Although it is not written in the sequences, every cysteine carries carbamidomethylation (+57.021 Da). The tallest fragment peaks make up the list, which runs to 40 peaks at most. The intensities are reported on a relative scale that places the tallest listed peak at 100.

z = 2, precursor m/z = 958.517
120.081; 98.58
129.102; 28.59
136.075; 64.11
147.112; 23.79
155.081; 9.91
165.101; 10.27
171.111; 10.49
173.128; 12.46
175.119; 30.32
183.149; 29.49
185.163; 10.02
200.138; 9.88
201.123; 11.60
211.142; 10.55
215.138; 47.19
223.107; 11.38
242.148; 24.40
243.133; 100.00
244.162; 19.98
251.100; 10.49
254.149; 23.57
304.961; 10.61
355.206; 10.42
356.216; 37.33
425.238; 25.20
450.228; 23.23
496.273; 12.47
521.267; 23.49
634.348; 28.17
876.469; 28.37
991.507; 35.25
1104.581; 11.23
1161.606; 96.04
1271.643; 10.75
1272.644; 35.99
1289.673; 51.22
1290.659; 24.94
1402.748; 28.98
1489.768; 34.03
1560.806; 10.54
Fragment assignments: 175.119 [y1 +R] | 450.228 [y4 +SST] | 521.267 [y5 +A] | 634.348 [y6 +L] | 876.469 [y8 +EI] | 991.507 [y9 +N[Deamidated]] | 1104.581 [y10 +L] | 1161.606 [y11 +G] | 1289.673 [y12 +Q] | 1402.748 [y13 +L] | 1489.768 [y14 +S] | 1560.806 [y15 +A] | 243.133 [b2 +LE] | 356.216 [b3 +L] | 1271.643 [y12-H2O] | 1272.644 [y12-NH3] | 496.273 [b5-H2O] | 215.138 [a2] | 171.111 [internal-GL] | 173.128 [internal-SL-CO] | 201.123 [internal-SL] | 242.148 [internal-LQ]
Best match: LELASLQGLN[Deamidated]EILASSTR (confidence 99%)
Modifications: deamidation on N10; Chemical formula: C82H142N22O30; Calculated monoisotopic mass: 1915.0262 Da; Bonds covered: 13 of 17; Protein match: DnaJ homolog subfamily C member 2 (Dnajc2, P54103); Order taken from the database: L1-E2, E11-I12, S15-T17

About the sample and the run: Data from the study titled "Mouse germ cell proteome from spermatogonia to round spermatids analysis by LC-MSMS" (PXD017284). Sample: Mus musculus. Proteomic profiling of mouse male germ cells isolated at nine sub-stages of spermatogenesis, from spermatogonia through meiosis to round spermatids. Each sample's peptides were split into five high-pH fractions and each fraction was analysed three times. Conditions of this sample: material: male germ cells; fraction: fraction 4. The digesting enzyme was trypsin. Precursors were fragmented using HCD; instrument: Q Exactive HF.